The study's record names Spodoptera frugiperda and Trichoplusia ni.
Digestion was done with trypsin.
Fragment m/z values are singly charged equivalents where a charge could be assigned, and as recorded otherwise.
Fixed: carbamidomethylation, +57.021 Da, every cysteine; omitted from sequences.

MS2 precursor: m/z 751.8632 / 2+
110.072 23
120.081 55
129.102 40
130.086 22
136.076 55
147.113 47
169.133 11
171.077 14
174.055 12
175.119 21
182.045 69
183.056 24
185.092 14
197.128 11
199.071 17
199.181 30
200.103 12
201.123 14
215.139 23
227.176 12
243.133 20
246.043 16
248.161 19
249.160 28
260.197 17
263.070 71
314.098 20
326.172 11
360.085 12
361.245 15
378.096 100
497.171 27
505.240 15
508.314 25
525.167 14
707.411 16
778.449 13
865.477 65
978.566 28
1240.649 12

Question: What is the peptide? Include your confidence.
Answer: DM(ox)DFISAAQFLTK, probability 99%

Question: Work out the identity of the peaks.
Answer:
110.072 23 unknown
120.081 55 immonium F
129.102 40 y1-H2O
130.086 22 y1-NH3
136.076 55 unknown
147.113 47 y1
169.133 11 unknown
171.077 14 unknown
174.055 12 unknown
175.119 21 unknown
182.045 69 unknown
183.056 24 unknown
185.092 14 unknown
197.128 11 internal LT-H2O
199.071 17 b2-CH4SO
199.181 30 unknown
200.103 12 internal AQ
201.123 14 internal IS
215.139 23 internal LT
227.176 12 unknown
243.133 20 unknown
246.043 16 unknown
248.161 19 y2
249.160 28 unknown
260.197 17 unknown
263.070 71 b2
314.098 20 b3-CH4SO
326.172 11 unknown
360.085 12 b3-H2O
361.245 15 y3
378.096 100 b3
497.171 27 a4
505.240 15 unknown
508.314 25 y4
525.167 14 b4
707.411 16 y6
778.449 13 y7
865.477 65 y8
978.566 28 y9
1240.649 12 y11

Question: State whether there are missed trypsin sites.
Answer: Count: 0.

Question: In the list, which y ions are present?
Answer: y1, y2, y3, y4, y6, y7, y8, y9 and y11.

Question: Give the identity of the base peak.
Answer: What appears at m/z 378.096 is b3, namely the first 3 residues (DMD), charge 1+.